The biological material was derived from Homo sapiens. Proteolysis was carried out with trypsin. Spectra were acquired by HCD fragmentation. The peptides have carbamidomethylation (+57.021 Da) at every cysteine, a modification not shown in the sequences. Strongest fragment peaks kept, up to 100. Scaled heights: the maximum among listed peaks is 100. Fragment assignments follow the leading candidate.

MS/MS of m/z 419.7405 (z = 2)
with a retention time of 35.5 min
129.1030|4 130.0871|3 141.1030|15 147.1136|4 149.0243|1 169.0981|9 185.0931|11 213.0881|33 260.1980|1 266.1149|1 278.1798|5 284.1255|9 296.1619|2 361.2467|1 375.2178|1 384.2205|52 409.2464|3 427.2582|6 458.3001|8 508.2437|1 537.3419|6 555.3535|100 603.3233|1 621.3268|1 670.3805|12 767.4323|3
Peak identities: 147.1136: y1+ +K, 260.1980: y2+ +L, 361.2467: y3+ +T, 458.3001: y4+ +P, 555.3535: y5+ +P, 278.1798: y5++, 670.3805: y6+ +D, 767.4323: y7+ +P, 384.2205: y7++, 169.0981: b2+ +AP, 284.1255: b3+ +D, 129.1030: y1-H2O+, 130.0871: y1-NH3+, 537.3419: y5-H2O+, 375.2178: y7-H2O++, 266.1149: b3-H2O+, 141.1030: a2+, 185.0931: internal-PD-CO, 213.0881: internal-PD, 296.1619: internal-PPT, 409.2464: internal-PPTL, 508.2437: internal-PDPPT, 621.3268: internal-PDPPTL
Proposed peptides: {"APDPPTLK": 0.99}
Mods: none
Theoretical neutral mass: 837.4596 Da
Intensity explained: 97%
Protein: Myosin light chain kinase 2, skeletal/cardiac muscle (MYLK2, Q9H1R3)
Position in protein: 44-51